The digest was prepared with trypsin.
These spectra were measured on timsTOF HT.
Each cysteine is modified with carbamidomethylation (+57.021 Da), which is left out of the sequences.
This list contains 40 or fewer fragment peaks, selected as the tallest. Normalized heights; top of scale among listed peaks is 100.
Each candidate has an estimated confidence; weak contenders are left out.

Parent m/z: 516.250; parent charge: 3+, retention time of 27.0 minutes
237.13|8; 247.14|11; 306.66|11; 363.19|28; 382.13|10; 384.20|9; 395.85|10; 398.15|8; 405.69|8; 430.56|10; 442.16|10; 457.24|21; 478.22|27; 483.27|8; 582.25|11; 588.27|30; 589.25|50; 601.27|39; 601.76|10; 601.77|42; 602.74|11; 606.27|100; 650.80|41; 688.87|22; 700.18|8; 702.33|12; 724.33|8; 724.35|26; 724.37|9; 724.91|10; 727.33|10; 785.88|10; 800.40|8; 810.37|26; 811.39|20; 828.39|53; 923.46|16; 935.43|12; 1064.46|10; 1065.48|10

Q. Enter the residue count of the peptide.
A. A total of 13 residues.

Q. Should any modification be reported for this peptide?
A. No, there is none to report.

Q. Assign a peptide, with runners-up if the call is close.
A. VFVHEDTIQDTDK, 99%

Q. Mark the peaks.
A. 606.27 = y5+ | 828.39 = b7+ | 589.25 = y5-NH3+ | 601.77 = y10++ 13C | 650.80 = y11++ | 601.27 = y10++ | 588.27 = y5-H2O+ | 363.19 = y3+ | 478.22 = y4+ | 810.37 = b7-H2O+ | 724.35 = y12++ | 923.46 = b8-H2O+ | 935.43 = y8+ | 702.33 = y6-NH3+ | 306.66 = b5++ | 247.14 = b2+ | 727.33 = b6+ | 382.13 = int(HED) | 1064.46 = y9+ | 384.20 = int(FVH) | 800.40 = a7+ | 483.27 = b4+ | 405.69 = b7-H2O++

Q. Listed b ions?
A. b2, b4, b5, b6 and b7.

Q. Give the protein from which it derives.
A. Ferredoxin-type protein NapF (NEF87_004056, A0ABY6HW74), residues 146 to 158.